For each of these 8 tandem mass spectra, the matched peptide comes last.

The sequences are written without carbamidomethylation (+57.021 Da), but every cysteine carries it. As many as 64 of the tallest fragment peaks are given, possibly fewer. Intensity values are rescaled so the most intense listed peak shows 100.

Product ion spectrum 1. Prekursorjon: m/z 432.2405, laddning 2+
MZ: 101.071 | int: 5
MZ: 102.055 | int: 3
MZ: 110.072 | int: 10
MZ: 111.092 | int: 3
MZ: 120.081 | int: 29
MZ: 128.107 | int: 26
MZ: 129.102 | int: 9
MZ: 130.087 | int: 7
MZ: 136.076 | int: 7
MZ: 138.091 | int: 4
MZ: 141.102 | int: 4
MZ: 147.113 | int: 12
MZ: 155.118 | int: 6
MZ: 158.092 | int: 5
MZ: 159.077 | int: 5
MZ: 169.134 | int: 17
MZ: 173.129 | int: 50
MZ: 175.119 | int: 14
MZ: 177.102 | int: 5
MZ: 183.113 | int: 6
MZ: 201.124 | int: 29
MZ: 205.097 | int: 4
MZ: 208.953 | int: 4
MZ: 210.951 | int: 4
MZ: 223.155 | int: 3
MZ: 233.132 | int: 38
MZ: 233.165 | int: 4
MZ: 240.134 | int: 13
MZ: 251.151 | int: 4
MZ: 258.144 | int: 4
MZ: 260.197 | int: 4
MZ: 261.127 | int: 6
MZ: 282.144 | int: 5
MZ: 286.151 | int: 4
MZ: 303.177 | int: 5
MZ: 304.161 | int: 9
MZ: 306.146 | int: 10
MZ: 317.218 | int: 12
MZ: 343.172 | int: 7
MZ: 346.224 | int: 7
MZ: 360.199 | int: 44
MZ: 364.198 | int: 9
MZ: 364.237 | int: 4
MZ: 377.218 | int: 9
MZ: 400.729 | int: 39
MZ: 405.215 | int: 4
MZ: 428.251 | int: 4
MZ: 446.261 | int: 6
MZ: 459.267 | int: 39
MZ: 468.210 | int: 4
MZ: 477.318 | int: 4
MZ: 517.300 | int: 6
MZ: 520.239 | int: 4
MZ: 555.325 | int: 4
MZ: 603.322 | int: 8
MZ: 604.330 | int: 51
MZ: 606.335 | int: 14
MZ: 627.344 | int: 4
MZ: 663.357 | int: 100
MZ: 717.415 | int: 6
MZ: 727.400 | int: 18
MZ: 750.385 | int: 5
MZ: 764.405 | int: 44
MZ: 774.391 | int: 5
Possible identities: {"VTGFVGGAR": "99%"}
Precursor error: +0.4 ppm | Matched intensity: 53% | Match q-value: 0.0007 | From protein: Transcription termination/antitermination protein NusG (nusG, A0AAW9CYA9) | Organism: Burkholderia thailandensis
Fragment matches: 663.36 = y7 | 173.13 = a2 | 360.20 = y4 | 764.41 = y8 | 459.27 = y5 | 201.12 = b2 | 120.08 = imm(F) | 175.12 = y1 | 606.34 = y6 | 240.13 = b3-H2O | 306.15 = internal TGF | 377.22 = a4 | 343.17 = y4-NH3 | 183.11 = b2-H2O | 177.10 = internal GF-CO | 159.08 = internal TG | 158.09 = y1-NH3 | 303.18 = y3 | 286.15 = y3-NH3 | 405.22 = b4 | 258.14 = b3 | 205.10 = internal GF

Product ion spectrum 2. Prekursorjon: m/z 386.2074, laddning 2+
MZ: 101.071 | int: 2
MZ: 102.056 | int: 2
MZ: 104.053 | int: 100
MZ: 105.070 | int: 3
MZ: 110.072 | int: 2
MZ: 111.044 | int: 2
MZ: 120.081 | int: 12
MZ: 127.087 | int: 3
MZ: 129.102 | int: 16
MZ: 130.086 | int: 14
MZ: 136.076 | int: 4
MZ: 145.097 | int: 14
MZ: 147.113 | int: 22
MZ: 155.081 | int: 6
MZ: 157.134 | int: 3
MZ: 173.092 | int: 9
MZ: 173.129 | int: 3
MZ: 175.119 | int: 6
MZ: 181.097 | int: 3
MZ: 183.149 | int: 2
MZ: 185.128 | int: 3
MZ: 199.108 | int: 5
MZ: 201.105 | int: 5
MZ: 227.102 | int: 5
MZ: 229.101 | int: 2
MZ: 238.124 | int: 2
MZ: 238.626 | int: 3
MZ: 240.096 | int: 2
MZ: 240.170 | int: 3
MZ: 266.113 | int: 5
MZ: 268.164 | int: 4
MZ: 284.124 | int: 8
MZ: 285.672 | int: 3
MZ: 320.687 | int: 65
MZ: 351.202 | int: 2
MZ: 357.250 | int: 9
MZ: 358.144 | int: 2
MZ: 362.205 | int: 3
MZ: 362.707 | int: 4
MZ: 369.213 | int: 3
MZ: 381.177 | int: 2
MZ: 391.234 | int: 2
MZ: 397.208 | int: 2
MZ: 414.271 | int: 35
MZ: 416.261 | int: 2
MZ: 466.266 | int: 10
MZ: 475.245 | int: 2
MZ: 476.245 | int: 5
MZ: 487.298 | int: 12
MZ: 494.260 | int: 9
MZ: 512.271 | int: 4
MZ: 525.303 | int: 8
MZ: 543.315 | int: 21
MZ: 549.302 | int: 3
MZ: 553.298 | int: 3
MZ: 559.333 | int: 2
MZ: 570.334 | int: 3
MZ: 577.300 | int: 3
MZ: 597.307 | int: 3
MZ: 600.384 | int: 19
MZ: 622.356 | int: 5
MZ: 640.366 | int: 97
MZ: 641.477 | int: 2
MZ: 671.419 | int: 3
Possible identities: {"MPEGPLK": "99%"}
Precursor error: +0.8 ppm | Matched intensity: 73% | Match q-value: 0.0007 | From protein: Large ribosomal subunit protein bL9 (rplI, Q2SWJ6) | Organism: Burkholderia thailandensis
Fragment matches: 104.05 = imm(M) | 640.37 = y6 | 320.69 = y6²⁺ | 414.27 = y4 | 147.11 = y1 | 543.32 = y5 | 129.10 = y1-H2O | 130.09 = y1-NH3 | 357.25 = y3 | 494.26 = internal PEGPL | 284.12 = internal PEG | 525.30 = y5-H2O | 155.08 = internal GP | 266.11 = internal PEG-H2O | 199.11 = internal PE-CO | 201.11 = a2 | 227.10 = internal PE | 622.36 = y6-H2O | 268.16 = internal GPL | 127.09 = internal GP-CO | 358.14 = b3 | 397.21 = internal EGPL | 102.06 = imm(E) | 229.10 = b2 | 381.18 = internal PEGP

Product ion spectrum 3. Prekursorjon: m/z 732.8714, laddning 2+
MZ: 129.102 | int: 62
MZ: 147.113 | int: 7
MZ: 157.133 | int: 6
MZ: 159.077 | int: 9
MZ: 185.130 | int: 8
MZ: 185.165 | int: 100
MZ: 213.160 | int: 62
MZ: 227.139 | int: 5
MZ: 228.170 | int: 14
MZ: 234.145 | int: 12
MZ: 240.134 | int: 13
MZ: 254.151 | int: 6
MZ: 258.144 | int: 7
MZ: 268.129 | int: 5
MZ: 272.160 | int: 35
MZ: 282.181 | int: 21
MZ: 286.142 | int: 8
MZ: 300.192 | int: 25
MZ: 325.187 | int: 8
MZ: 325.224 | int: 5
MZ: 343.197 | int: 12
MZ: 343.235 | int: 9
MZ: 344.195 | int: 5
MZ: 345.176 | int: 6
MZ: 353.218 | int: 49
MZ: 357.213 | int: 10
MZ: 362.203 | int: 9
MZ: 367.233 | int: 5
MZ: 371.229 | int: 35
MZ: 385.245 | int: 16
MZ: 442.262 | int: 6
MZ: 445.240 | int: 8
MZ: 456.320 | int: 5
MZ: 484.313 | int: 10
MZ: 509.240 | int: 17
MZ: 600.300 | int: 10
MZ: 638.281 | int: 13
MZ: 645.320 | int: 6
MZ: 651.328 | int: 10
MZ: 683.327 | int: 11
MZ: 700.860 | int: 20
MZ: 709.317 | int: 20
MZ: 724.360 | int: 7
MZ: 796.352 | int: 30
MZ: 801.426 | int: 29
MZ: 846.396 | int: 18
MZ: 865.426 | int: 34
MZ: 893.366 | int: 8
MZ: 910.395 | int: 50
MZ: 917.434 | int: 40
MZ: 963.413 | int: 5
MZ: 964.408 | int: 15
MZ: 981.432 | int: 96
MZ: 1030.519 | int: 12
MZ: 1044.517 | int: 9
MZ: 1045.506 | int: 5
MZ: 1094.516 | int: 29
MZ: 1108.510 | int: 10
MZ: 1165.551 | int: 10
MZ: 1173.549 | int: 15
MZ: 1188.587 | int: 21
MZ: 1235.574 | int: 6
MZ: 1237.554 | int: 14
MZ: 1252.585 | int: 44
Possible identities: {"LVSAIANSAEM(ox)QSK": "99%"}
Precursor error: -0.5 ppm | Matched intensity: 79% | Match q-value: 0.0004 | From protein: DUF2059 domain-containing protein (C7S16_1635, A0AAW9D581) | Organism: Burkholderia thailandensis
Fragment matches: 185.17 = a2 | 981.43 = y9 | 213.16 = b2 | 129.10 = y1-H2O | 910.40 = y8 | 353.22 = b4-H2O | 1252.59 = y12 | 917.43 = y9-CH4SO | 371.23 = b4 | 272.16 = internal SAI | 796.35 = y7 | 1094.52 = y10 | 300.19 = b3 | 282.18 = b3-H2O | 1188.59 = y12-CH4SO | 709.32 = y6 | 846.40 = y8-CH4SO | 509.24 = y4 | 964.41 = y9-NH3 | 638.28 = y5 | 240.13 = internal VSA-H2O | 343.20 = internal SAIA | 1030.52 = y10-CH4SO | 234.15 = y2 | 1165.55 = y11 | 484.31 = b5 | 343.24 = a4 | 159.08 = internal SA | 362.20 = y3 | 185.13 = internal AI | 893.37 = y8-NH3 | 445.24 = y4-CH4SO | 724.36 = precursor-NH3²⁺ | 258.14 = internal VSA | 147.11 = y1 | 645.32 = y6-CH4SO | 157.13 = internal AI-CO | 345.18 = y3-NH3 | 254.15 = internal SAI-H2O | 963.41 = y9-H2O | 456.32 = a5 | 344.20 = y3-H2O

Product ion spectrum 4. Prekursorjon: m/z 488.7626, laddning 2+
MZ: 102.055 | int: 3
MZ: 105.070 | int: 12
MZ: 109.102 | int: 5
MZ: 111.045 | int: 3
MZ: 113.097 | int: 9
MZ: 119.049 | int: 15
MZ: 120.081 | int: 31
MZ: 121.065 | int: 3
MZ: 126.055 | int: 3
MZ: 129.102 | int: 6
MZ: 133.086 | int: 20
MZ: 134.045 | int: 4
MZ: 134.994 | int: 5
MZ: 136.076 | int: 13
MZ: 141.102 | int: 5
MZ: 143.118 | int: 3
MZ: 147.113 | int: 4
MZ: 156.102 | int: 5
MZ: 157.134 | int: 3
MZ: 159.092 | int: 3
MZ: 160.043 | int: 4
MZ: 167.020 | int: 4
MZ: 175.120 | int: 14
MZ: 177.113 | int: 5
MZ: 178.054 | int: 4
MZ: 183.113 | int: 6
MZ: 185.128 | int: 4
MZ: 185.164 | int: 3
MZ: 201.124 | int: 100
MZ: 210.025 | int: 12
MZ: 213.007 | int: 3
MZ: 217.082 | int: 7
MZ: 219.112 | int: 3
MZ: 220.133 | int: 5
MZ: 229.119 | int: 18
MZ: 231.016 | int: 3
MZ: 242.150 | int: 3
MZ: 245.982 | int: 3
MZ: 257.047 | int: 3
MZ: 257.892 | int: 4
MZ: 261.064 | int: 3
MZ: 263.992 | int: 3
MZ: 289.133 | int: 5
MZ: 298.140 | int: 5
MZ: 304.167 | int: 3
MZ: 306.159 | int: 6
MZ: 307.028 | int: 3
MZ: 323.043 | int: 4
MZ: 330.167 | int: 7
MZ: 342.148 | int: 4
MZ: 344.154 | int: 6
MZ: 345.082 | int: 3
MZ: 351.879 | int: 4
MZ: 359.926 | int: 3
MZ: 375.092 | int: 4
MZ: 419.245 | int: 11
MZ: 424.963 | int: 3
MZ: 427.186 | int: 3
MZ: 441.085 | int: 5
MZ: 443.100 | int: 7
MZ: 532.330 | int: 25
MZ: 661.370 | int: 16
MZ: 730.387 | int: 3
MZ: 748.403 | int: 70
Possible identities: {"DLSELIMR": "99%"}
Precursor error: +4.8 ppm | Matched intensity: 51% | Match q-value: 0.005 | From protein: Ribosome-binding factor A (rbfA, Q2SVG9) | Organism: Burkholderia thailandensis
Fragment matches: 201.12 = a2 | 748.40 = y6 | 532.33 = y4 | 229.12 = b2 | 661.37 = y5 | 175.12 = y1 | 419.25 = y3 | 217.08 = internal SE | 330.17 = internal LSE | 306.16 = y2 | 289.13 = y2-NH3 | 298.14 = b3-H2O | 730.39 = y6-H2O | 427.19 = b4-H2O | 102.06 = imm(E)

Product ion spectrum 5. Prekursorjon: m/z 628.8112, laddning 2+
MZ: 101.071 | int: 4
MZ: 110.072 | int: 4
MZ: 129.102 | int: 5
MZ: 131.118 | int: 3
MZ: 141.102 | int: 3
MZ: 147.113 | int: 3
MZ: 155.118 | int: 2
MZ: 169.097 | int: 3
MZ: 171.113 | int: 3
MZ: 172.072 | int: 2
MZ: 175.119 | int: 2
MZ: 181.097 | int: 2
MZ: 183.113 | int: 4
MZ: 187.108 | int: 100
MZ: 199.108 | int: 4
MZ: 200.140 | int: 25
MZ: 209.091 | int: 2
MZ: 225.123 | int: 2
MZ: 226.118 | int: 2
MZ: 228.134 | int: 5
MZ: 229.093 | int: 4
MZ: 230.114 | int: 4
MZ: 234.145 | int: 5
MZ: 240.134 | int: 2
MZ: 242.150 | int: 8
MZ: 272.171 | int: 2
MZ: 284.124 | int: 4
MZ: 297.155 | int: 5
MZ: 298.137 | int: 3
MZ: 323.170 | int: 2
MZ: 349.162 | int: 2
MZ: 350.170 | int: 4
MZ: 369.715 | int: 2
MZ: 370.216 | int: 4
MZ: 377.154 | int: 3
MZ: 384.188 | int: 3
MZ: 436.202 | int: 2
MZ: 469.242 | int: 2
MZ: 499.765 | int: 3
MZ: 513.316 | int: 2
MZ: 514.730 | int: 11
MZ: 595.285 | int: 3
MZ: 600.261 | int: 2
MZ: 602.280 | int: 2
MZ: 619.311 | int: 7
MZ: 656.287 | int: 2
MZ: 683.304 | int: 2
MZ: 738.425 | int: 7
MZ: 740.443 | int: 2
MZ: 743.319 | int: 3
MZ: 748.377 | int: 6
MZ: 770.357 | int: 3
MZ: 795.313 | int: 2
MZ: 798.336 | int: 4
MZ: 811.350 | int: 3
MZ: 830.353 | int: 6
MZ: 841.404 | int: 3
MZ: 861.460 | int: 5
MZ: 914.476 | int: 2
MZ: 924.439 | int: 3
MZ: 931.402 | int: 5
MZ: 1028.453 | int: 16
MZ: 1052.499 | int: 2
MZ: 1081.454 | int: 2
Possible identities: {"LQSESGPAATQPA": "90%"}
Precursor error: +2.7 ppm | Matched intensity: 40% | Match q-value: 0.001 | From protein: p-aminobenzoate N-oxygenase AurF family protein (C7S16_3132, A0AAW9D723) | Organism: Burkholderia thailandensis
Fragment matches: 187.11 = y2 | 242.15 = b2 | 297.16 = y3-H2O | 101.07 = imm(Q) | 841.40 = b9 | 924.44 = b10-H2O | 169.10 = y2-H2O | 298.14 = y3-NH3 | 226.12 = internal GPA | 225.12 = b2-NH3 | 469.24 = y5-H2O | 240.13 = internal PAA | 1052.50 = b11-H2O | 602.28 = b6

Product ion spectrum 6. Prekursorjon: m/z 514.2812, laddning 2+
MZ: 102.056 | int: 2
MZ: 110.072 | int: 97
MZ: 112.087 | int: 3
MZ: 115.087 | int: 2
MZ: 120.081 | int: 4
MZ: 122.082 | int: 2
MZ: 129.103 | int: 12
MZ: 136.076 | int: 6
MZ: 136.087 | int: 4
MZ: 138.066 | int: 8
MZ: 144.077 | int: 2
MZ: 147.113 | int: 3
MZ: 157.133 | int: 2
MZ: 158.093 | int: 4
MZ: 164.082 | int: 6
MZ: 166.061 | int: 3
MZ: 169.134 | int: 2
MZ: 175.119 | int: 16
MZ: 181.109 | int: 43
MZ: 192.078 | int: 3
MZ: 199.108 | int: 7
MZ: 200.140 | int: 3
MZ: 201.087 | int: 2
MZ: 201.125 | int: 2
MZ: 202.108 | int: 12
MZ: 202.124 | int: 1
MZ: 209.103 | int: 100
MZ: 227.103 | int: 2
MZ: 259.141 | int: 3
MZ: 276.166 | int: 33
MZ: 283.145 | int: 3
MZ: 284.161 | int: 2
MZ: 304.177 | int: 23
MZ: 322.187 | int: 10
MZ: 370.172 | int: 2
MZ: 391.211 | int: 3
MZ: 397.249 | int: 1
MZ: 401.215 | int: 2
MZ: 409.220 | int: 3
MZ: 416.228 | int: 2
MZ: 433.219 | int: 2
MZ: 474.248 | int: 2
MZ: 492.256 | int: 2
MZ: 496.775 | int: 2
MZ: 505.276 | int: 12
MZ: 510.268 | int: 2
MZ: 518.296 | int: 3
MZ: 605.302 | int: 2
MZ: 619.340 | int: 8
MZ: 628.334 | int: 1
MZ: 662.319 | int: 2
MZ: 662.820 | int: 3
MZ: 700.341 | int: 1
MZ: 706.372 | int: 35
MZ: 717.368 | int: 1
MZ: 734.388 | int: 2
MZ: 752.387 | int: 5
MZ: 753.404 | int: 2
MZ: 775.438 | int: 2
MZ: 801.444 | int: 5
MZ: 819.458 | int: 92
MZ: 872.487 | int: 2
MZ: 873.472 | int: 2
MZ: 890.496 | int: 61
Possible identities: {"HALSTIETR": "99%"}
Precursor error: +2.0 ppm | Matched intensity: 83% | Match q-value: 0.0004 | From protein: Phenylacetic acid degradation protein paaN (C7S16_0023, A0AAW9D4Z8) | Organism: Burkholderia thailandensis
Fragment matches: 209.10 = b2 | 110.07 = imm(H) | 819.46 = y7 | 890.50 = y8 | 181.11 = a2 | 706.37 = y6 | 276.17 = y2 | 304.18 = b3-H2O | 175.12 = y1 | 505.28 = precursor-H2O²⁺ | 322.19 = b3 | 619.34 = y5 | 801.44 = y7-H2O | 752.39 = b7 | 158.09 = y1-NH3 | 259.14 = y2-NH3 | 518.30 = y4 | 409.22 = b4 | 112.09 = imm(R-NH3) | 391.21 = b4-H2O | 102.06 = imm(E) | 873.47 = y8-NH3 | 734.39 = b7-H2O | 872.49 = y8-H2O | 492.26 = b5-H2O | 201.13 = internal LS | 510.27 = b5

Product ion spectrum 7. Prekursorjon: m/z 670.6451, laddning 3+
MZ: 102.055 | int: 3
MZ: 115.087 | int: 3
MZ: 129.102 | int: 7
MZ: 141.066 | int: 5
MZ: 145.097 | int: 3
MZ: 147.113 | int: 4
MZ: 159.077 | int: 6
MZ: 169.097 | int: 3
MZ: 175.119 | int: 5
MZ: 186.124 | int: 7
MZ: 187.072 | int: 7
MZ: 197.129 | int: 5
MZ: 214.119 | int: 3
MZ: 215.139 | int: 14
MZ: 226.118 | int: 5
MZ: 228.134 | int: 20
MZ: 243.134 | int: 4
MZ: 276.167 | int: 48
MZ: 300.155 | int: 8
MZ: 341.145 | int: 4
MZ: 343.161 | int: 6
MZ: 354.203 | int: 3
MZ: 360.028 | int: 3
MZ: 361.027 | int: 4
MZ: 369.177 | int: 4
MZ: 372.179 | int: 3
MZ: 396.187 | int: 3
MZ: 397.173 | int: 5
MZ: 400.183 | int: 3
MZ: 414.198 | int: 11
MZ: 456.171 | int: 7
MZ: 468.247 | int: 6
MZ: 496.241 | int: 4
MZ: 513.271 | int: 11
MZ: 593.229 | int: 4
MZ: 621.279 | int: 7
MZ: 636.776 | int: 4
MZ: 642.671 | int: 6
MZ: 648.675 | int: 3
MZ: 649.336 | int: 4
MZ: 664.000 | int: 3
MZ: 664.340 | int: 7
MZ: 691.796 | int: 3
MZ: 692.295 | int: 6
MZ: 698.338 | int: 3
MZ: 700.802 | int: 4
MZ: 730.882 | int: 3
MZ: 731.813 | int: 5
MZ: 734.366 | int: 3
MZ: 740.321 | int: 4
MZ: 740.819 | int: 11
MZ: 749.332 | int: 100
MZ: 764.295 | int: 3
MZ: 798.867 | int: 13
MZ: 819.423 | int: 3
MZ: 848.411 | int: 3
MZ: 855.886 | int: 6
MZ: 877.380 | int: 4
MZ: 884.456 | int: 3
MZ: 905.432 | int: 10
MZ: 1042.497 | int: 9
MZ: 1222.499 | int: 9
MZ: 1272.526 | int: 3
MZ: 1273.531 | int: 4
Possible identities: {"ADLNVPQDDHGNITEDTR": "99%"}
Precursor error: +2.4 ppm | Matched intensity: 75% | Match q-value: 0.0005 | From protein: Phosphoglycerate kinase (pgk, A0AAW9CXM7) | Organism: Burkholderia thailandensis
Fragment matches: 749.33 = y13²⁺ | 276.17 = y2 | 228.13 = internal LN | 215.14 = internal IT | 798.87 = y14²⁺ | 414.20 = b4 | 740.82 = y13-NH3²⁺ | 513.27 = b5 | 905.43 = y8 | 1042.50 = y9 | 300.16 = b3 | 187.07 = b2 | 621.28 = y5 | 186.12 = internal NV-CO | 456.17 = internal PQDD | 159.08 = a2 | 343.16 = internal DLN | 692.30 = y12-NH3²⁺ | 855.89 = y15²⁺ | 226.12 = internal PQ | 397.17 = b4-NH3 | 175.12 = y1 | 197.13 = internal VP | 593.23 = internal PQDDH | 740.32 = y13-H2O²⁺ | 496.24 = b5-NH3 | 700.80 = y12²⁺ | 341.15 = internal PQD | 636.78 = y11²⁺ | 214.12 = internal NV | 691.80 = y12-H2O²⁺ | 734.37 = y6 | 396.19 = b4-H2O | 848.41 = y7 | 102.06 = imm(E)

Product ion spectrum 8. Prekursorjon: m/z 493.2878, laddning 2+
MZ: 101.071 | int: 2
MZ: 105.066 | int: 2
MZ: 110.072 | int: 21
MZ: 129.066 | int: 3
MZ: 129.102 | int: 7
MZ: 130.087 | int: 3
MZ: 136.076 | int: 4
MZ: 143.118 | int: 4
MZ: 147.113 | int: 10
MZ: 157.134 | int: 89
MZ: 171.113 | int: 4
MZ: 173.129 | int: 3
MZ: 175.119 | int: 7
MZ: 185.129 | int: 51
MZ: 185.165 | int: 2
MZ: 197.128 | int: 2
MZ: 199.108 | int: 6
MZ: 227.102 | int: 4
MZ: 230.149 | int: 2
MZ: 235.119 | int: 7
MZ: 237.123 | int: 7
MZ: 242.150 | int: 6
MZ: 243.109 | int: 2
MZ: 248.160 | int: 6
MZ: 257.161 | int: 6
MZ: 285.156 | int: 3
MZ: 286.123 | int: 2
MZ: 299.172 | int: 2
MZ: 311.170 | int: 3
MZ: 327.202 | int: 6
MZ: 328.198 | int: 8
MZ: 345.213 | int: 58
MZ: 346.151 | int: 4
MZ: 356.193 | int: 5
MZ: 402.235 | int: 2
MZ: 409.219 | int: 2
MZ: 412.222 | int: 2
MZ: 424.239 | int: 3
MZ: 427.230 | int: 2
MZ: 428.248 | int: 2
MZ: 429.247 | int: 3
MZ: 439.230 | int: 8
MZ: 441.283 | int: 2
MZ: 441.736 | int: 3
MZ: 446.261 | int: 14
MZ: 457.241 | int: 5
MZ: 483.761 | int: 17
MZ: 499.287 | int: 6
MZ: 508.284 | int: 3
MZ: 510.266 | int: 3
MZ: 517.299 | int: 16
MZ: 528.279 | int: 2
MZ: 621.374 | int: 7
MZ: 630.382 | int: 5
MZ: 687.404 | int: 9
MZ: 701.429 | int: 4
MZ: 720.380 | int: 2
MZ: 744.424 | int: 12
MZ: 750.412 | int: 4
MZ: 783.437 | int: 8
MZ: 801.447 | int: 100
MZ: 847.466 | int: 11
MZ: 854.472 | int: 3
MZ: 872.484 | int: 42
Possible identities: {"LAGGGLATPTK": "99%"}
Precursor error: +0.7 ppm | Matched intensity: 76% | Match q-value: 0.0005 | From protein: TonB-dependent siderophore receptor family protein (C7S16_0599, A0AAW9D3B9) | Organism: Burkholderia thailandensis
Fragment matches: 801.45 = y9 | 157.13 = a2 | 345.21 = y3 | 185.13 = b2 | 872.48 = y10 | 517.30 = y5 | 446.26 = y4 | 744.42 = y8 | 147.11 = y1 | 687.40 = y7 | 328.20 = a5 | 783.44 = y9-H2O | 129.10 = y1-H2O | 199.11 = internal TP | 248.16 = y2 | 499.29 = y5-H2O | 242.15 = b3 | 327.20 = y3-H2O | 356.19 = b5 | 630.38 = y6 | 171.11 = internal GL | 143.12 = internal GL-CO | 854.47 = y10-H2O | 285.16 = internal GGGL | 130.09 = y1-NH3 | 129.07 = internal AG | 299.17 = b4 | 230.15 = y2-H2O | 428.25 = y4-H2O | 243.11 = internal AGGG | 101.07 = internal AG-CO

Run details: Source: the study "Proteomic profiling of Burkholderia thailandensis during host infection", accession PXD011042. The study covers Homo sapiens and Burkholderia thailandensis. Cleaved with trypsin. The instrument used was Q Exactive.